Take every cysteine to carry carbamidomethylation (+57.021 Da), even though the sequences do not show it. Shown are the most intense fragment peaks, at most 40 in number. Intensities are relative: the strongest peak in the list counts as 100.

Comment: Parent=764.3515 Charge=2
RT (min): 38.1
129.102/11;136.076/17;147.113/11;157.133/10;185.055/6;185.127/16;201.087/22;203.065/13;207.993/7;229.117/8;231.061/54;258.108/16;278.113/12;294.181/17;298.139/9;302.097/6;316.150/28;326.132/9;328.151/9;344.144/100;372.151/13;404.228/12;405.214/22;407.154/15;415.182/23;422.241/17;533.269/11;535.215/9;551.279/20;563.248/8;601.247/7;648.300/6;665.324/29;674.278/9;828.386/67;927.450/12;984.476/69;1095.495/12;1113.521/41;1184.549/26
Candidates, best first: {"DDLAEGVYNEQFK": "99%"}
PTMs: none
Elemental formula: C67H98N16O25
Calculated mass: 1526.6889 Da
Error: -0.3 ppm
Intensity explained: 92%
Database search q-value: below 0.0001
Observed mass: 1526.688 Da
Annotated peaks: 129.102: y1-H2O+; 136.076: imm. Y; 147.113: y1+; 157.133: internal LA-CO; 185.127: internal LA; 201.087: internal AE; 203.065: a2+; 229.117: internal DL; 231.061: b2+; 258.108: internal EQ; 278.113: internal YN; 294.181: y2+; 316.150: a3+; 326.132: b3-H2O+; 344.144: b3+; 372.151: internal NEQ; 404.228: y3-H2O+; 405.214: y3-NH3+; 407.154: internal YNE; 415.182: b4+; 422.241: y3+; 533.269: y4-H2O+; 535.215: internal YNEQ; 551.279: y4+; 601.247: b6+; 648.300: y5-NH3+; 665.324: y5+; 828.386: y6+; 927.450: y7+; 984.476: y8+; 1113.521: y9+; 1184.549: y10+

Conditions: The protein sample was treated with trypsin for digestion. Fragmentation was carried out by HCD, with Q Exactive as the instrument.